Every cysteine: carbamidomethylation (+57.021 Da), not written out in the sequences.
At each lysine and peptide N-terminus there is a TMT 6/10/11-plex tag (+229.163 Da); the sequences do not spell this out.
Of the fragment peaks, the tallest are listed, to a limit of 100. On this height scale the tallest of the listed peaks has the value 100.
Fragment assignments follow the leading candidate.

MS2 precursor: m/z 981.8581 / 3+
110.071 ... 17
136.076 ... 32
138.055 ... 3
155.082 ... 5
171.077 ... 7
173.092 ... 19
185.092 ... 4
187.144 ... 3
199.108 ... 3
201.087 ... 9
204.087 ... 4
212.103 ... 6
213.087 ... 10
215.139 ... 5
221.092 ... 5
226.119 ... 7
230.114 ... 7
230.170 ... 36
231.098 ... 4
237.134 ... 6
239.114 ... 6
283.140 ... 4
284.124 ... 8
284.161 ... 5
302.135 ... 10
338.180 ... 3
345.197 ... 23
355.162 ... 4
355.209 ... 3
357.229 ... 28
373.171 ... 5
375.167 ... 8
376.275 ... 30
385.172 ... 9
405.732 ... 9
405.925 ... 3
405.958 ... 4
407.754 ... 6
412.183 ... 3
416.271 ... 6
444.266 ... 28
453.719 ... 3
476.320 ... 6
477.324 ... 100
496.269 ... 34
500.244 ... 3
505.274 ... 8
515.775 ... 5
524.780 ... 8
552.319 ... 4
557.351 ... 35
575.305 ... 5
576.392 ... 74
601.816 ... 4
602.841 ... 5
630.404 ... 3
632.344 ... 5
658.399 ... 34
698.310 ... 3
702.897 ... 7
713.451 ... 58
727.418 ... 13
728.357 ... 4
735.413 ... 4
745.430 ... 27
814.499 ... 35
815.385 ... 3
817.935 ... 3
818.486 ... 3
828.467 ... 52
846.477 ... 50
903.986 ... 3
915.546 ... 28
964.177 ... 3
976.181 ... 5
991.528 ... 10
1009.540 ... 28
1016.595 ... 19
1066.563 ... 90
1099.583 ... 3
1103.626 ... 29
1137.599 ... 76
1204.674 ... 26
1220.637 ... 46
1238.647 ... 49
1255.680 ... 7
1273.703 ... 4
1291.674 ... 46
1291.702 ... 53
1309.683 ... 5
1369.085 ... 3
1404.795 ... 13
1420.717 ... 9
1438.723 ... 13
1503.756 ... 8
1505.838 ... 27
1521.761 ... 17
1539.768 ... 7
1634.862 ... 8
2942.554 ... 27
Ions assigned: y1 +K at 376.275, y2 +T at 477.324, y3 +V at 576.392, y4 +H at 713.451, y4²⁺ at 357.229, y5 +T at 814.499, y5²⁺ at 407.754, y6 +T at 915.546, y7 +T at 1016.595, y8 +S at 1103.626, y8²⁺ at 552.319, y9 +T at 1204.674, y9²⁺ at 602.841, y10 +S at 1291.702, y11 +L at 1404.795, y11²⁺ at 702.897, y12 +T at 1505.838, y15²⁺ +TAE at 903.986, b1 +D at 345.197, b2 +V at 444.266, b3 +L at 557.351, b4 +T at 658.399, b5 +S at 745.430, b6 +T at 846.477, b7 +Y at 1009.540, b8 +G at 1066.563, b9 +A at 1137.599, b10 +T at 1238.647, b11 +A at 1309.683, b12 +E at 1438.723, b13 +T at 1539.768, y10-H2O at 1273.703, b5-H2O at 727.418, b6-H2O at 828.467, b7-H2O at 991.528, b10-H2O at 1220.637, b11-H2O at 1291.674, b12-H2O at 1420.717, b13-H2O at 1521.761, a2 at 416.271, a4 at 630.404, a6 at 818.486, p-NH3³⁺ at 976.181, AT-H2O internal at 155.082, AT internal at 173.092, LT-CO internal at 187.144, AE internal at 201.087, GAT-H2O internal at 212.103, ET-H2O internal at 213.087, LT internal at 215.139, YG internal at 221.092, GAT internal at 230.114, ET internal at 231.098, HV internal at 237.134, TH internal at 239.114, TAE-H2O internal at 284.124, TAE internal at 302.135, THV internal at 338.180, ATAE internal at 373.171, imm H at 110.071, imm Y at 136.076, intact tag at 230.170
Peptide: DVLTSTYGATAETLSTSTTTHVTK [very high]
Elemental formula: C121[13C]8H213N29[15N]2O46; Error: +1.2 ppm; Share of listed intensity explained: 86%; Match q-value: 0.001; Protein: Band 4.1-like protein 1 (EPB41L1, Q9H4G0); Organism: Homo sapiens

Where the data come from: The sample is from Homo sapiens. The proteins had been digested by trypsin. MS/MS acquired on Q Exactive HF-X. These are deconvoluted peaks, so an ion of higher charge, the precursor included, can appear at its 1+ m/z.